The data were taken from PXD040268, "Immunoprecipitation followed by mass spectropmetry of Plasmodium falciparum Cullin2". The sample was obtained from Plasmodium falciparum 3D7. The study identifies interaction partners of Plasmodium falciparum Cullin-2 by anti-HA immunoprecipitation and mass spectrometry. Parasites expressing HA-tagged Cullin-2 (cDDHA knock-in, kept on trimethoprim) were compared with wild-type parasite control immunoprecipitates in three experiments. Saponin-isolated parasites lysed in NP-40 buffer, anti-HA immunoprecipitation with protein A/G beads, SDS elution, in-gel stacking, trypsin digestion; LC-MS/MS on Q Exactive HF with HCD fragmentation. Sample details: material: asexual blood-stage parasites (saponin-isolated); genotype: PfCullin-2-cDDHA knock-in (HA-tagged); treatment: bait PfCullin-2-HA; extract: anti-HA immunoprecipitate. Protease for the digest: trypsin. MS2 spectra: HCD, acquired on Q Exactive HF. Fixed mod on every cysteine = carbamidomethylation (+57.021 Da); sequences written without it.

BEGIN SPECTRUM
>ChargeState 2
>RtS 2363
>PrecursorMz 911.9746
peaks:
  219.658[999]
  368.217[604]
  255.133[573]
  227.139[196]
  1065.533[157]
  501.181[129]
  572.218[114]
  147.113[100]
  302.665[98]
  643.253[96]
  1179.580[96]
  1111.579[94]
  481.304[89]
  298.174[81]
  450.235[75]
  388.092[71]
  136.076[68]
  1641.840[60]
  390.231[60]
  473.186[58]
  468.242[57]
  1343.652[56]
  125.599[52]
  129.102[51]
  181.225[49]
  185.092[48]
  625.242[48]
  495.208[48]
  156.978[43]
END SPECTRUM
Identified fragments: 147.113 (y_1 +K) | 390.231 (y_4 +ATA) | 1065.533 (y_10) | 1179.580 (y_11 +N) | 255.133 (b_2 +[Delta:H(2)C(2)]-VE) | 368.217 (b_3 +L) | 481.304 (b_4 +L) | 129.102 (y_1-H2O) | 227.139 (a_2) | 136.076 (Imm-Y)
First choice: [Delta:H(2)C(2)]-VELLYNPAFCSLATAK [40%]; else none of these [60%]
Precursor neutral mass: 1821.935 Da